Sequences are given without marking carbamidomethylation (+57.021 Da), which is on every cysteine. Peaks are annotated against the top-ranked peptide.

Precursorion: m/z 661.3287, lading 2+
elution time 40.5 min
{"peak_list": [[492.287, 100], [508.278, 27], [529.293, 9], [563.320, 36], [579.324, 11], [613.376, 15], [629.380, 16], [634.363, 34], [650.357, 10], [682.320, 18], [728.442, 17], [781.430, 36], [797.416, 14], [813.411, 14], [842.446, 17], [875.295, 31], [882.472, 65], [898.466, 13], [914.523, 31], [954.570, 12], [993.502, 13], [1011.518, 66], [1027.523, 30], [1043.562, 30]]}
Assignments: -
Leading candidate: no peptide assigned
Precursor neutral mass: 1320.643 Da

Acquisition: Biological source: Arabidopsis thaliana. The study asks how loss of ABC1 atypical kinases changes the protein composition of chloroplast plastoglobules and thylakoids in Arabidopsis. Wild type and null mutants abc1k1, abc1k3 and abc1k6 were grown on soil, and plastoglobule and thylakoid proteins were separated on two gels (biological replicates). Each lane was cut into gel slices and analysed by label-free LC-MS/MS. Sample details: strain: Col-0; time: 2.5 weeks growth; medium: soil, 16 hour photoperiod. Protein cleavage by trypsin. Tandem mass spectra were obtained on Q Exactive.